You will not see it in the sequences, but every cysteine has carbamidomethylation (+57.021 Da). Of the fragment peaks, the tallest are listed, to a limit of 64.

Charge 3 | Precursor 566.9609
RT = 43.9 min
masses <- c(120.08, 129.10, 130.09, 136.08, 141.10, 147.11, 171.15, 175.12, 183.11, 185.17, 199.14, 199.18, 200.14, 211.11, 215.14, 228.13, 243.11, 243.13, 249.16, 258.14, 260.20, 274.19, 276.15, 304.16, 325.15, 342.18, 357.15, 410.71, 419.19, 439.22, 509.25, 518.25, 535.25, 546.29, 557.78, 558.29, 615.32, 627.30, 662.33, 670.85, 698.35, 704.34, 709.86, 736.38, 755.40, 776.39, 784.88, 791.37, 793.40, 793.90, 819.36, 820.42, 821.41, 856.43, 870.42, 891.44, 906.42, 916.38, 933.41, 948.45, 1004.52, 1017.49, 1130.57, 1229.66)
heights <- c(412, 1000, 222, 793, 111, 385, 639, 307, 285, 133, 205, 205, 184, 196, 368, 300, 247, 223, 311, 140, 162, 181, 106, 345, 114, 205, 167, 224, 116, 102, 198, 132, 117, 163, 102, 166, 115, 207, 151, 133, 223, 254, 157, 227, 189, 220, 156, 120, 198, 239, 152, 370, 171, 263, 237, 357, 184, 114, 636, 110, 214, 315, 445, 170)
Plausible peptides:
#1 LNNQVLFDKSTYEK (confident)
Chemical formula: C76H119N19O25
Monoisotopic mass: 1697.8625 Da
Matched intensity: 45%
Bonds covered: 12 of 13
Taxon: Nasonia vitripennis
Observed mass: 1697.861 Da
Fragment annotation: 129.10 is y1-H2O; 136.08 is immonium Y; 1130.57 is y9; 120.08 is immonium F; 147.11 is y1; 1017.49 is y8; 228.13 is b2; 793.90 is y13^2 M+1; 870.42 is y7; 736.38 is y12^2; 130.09 is y1-NH3; 627.30 is y5; 342.18 is b3; 509.25 is y8^2; 793.40 is y13^2; 211.11 is b2-NH3; 755.40 is y6; 200.14 is a2; 357.15 is NNQ internal; 784.88 is y13-NH3^2; 258.14 is y2-H2O; 670.85 is y11-NH3^2; 615.32 is y10^2; 325.15 is b3-NH3; 276.15 is y2; 439.22 is y3

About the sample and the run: Biological source: Nasonia vitripennis. The protease used was trypsin. Data were collected on Q Exactive HF.